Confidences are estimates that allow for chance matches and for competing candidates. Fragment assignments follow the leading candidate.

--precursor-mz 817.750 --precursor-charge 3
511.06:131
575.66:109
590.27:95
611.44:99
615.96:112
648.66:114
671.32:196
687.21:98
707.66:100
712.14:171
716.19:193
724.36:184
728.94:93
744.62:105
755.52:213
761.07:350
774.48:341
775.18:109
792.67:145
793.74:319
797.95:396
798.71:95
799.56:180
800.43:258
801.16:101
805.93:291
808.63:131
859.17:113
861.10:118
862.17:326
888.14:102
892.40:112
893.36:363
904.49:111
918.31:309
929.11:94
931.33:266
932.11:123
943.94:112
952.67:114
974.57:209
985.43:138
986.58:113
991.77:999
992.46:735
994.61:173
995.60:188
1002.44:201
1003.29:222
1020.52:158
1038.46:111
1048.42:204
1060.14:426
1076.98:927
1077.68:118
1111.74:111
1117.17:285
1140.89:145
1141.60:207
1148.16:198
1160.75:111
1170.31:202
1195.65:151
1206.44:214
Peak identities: 892.40 -> y(8)+, 1020.52 -> y(9)+ +Q, 1206.44 -> y(11)+ +AD, 724.36 -> y(13)++ +LK, 797.95 -> y(14)++ +F, 862.17 -> y(15)++ +Q, 918.31 -> y(16)++ +L, 991.77 -> y(17)++ +F, 1048.42 -> y(18)++ +I, 1076.98 -> y(19)++ +G, 761.07 -> y(20)+++ +Q, 1002.44 -> b(18)++ or y(9)-H2O+
Putative peptide: IGQGIFLQFLKADQDEAEGSER
Estimated confidence: secure, 99%
Share of listed intensity explained: 32%; Protein match: dUTP diphosphatase (C8U37_11174, A0A2T5IJL1); Residues: 152-173; Species: Trichococcus patagoniensis

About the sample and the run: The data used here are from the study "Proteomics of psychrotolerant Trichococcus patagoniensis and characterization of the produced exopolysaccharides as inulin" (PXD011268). Species of origin: Trichococcus patagoniensis. Sample details: strain: DSM 18806T; material: cells; treatment: growth at 0 °C; extract: French press lysate, in-gel tryptic digest; fraction: gel slice d. The peptides result from digestion with trypsin. Precursors were fragmented using CID; instrument: LTQ Orbitrap. Fragments were measured at unit resolution, so match them within 0.5 m/z.